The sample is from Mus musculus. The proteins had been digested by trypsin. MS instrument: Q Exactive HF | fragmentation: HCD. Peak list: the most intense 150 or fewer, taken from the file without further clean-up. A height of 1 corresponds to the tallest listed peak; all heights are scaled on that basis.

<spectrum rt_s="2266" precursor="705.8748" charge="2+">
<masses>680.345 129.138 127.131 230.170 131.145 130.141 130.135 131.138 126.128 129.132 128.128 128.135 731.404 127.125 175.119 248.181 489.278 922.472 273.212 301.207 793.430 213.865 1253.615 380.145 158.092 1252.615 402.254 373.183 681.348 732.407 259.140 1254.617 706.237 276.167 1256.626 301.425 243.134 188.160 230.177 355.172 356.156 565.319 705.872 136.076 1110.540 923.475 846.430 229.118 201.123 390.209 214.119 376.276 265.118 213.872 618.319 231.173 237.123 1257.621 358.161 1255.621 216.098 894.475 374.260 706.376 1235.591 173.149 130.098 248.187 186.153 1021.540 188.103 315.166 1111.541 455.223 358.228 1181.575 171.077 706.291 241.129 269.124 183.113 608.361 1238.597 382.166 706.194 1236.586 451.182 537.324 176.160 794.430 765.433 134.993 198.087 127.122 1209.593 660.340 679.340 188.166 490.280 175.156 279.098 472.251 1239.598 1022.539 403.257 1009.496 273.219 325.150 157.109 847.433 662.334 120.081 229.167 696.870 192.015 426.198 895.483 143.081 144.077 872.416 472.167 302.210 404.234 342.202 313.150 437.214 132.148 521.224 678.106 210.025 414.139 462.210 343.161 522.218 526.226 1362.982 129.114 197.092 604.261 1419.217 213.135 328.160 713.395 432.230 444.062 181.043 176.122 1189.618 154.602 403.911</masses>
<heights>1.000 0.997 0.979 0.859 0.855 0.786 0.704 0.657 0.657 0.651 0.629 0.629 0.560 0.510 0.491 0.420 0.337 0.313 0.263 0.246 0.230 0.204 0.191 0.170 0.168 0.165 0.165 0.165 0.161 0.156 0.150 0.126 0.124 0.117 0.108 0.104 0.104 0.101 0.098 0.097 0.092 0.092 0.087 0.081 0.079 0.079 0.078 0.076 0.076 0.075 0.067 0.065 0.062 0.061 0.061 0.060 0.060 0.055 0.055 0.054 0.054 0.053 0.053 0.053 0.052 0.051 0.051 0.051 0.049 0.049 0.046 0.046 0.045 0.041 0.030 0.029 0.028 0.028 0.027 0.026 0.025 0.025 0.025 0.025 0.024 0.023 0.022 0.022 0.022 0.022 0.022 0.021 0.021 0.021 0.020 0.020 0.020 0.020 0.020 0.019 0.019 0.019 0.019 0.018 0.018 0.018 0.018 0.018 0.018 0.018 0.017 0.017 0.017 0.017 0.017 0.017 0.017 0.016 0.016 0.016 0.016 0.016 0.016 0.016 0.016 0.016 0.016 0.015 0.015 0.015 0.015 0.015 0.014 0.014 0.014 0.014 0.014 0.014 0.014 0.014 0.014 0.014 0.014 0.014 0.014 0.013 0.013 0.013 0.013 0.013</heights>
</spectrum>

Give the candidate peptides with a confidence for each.
(tmt)-ATYDIEVNTR
Confidence: firm, 99%

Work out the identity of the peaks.
- 175.119: y(1) +R
- 276.167: y(2) +T
- 390.209: y(3) +N
- 489.278: y(4) +V
- 618.319: y(5) +E
- 731.404: y(6) +I
- 846.430: y(7) +D
- 1009.496: y(8) +Y
- 1110.540: y(9) +T
- 301.207: b(1) +(tmt)-A
- 402.254: b(2) +T
- 565.319: b(3) +Y
- 680.345: b(4) +D
- 793.430: b(5) +I
- 922.472: b(6) +E
- 1021.540: b(7) +V
- 157.109: y(1)-18
- 158.092: y(1)-17
- 259.140: y(2)-17
- 373.183: y(3)-17
- 472.251: y(4)-17
- 713.395: y(6)-18
- 662.334: b(4)-18
- 273.212: a(1)
- 374.260: a(2)
- 537.324: a(3)
- 765.433: a(5)
- 894.475: a(6)
- 696.870: precursor-18(2+)
- 705.872: precursor(2+)
- 188.103: internal-NT-28
- 198.087: internal-NT-18
- 201.123: internal-DI-28
- 214.119: internal-VN
- 216.098: internal-NT
- 229.118: internal-DI
- 237.123: internal-TY-28
- 243.134: internal-IE
- 265.118: internal-TY
- 279.098: internal-YD
- 315.166: internal-VNT
- 325.150: internal-EVN-18
- 342.202: internal-IEV
- 343.161: internal-EVN
- 358.161: internal-DIE
- 380.145: internal-TYD
- 521.224: internal-YDIE
- 129.114: Imm-R
- 136.076: Imm-Y
- 230.170: tag ion
- 126.128: tag reporter
- 127.122: tag reporter
- 127.125: tag reporter
- 127.131: tag reporter
- 128.128: tag reporter
- 128.135: tag reporter
- 129.132: tag reporter
- 129.138: tag reporter
- 130.135: tag reporter
- 130.141: tag reporter
- 131.138: tag reporter
- 131.145: tag reporter
- 132.148: tag reporter 13C
- 176.122: y(1) 13C
- 231.173: tag ion 13C
- 302.210: b(1) 13C
- 403.257: b(2) 13C
- 490.280: y(4) 13C
- 681.348: b(4) 13C
- 732.407: y(6) 13C
- 794.430: b(5) 13C
- 847.433: y(7) 13C
- 895.483: a(6) 13C
- 923.475: b(6) 13C
- 1022.539: b(7) 13C
- 1111.541: y(9) 13C

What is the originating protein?
Flotillin-1 (Flot1, O08917), residues 221 to 230; the same sequence is also encoded elsewhere (other genes: 1).

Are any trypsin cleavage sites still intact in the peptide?
No.

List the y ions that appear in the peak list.
y1, y2, y3, y4, y5, y6, y7, y8 and y9.

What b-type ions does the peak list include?
b1, b2, b3, b4, b5, b6 and b7.